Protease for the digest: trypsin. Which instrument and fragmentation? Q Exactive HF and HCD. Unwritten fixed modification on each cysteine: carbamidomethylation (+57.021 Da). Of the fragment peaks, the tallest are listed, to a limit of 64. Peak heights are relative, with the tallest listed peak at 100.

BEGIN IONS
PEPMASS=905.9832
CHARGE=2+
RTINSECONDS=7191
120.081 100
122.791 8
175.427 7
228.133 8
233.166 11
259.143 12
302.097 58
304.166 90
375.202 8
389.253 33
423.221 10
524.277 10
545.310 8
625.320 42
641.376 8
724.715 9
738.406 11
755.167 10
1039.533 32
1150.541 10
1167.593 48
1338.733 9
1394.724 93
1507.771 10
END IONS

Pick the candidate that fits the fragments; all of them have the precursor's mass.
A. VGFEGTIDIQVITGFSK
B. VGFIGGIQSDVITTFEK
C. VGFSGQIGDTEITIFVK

Answer: B, VGFIGGIQSDVITTFEK. Matches among the b and y ions: 2 for A, 8 for B and 2 for C.

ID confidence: confident, 99%
Ions assigned: 120.081 (immonium F) | 228.133 (IGG internal) | 304.166 (b3) | 375.202 (GFIG internal) | 423.221 (y3) | 524.277 (y4) | 625.320 (y5) | 738.406 (y6) | 1039.533 (y9) | 1167.593 (y10) | 1394.724 (y13)